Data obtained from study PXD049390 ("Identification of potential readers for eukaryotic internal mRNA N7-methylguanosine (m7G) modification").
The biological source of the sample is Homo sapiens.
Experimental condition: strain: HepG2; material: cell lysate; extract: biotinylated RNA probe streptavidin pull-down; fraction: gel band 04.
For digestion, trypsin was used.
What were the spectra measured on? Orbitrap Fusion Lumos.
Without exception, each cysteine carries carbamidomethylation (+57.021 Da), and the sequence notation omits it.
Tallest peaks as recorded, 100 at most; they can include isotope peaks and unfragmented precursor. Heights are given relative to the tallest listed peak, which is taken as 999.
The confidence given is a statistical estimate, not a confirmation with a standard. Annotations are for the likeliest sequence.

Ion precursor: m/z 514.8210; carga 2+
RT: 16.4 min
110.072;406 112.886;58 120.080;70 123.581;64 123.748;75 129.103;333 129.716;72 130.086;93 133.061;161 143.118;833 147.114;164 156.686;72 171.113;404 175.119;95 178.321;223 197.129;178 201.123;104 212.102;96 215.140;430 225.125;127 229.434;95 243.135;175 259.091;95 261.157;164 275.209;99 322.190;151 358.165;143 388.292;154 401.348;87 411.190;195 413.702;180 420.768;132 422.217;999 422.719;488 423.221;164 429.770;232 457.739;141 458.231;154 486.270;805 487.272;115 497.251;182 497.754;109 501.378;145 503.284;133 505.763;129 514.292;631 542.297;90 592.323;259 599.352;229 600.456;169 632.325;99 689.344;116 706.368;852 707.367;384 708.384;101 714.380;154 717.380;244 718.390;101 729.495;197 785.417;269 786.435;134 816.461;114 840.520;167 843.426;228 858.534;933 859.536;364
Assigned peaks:
* 129.10 = y1-H2O
* 130.09 = y1-NH3
* 143.12 = a2
* 147.11 = y1
* 171.11 = b2
* 275.21 = y2
* 358.17 = VEE internal
* 388.29 = y3
* 411.19 = b4-H2O
* 420.77 = y7-H2O++
* 429.77 = y7++
* 501.38 = y4
* 729.50 = y6
* 840.52 = y7-H2O
* 858.53 = y7
* 859.54 = y7 iso1
Assignment: AVEEVILKK (high, 99%)
Modified residues: none
Explained intensity: 30%
Bond coverage: 6 of 8
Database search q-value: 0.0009
Source protein: Transcription termination factor 1 (TTF1, Q15361)
Position in protein: 680-688
Species: Homo sapiens
Observed mass: 1027.627 Da
Order taken from the database: A1-V2, E4-V5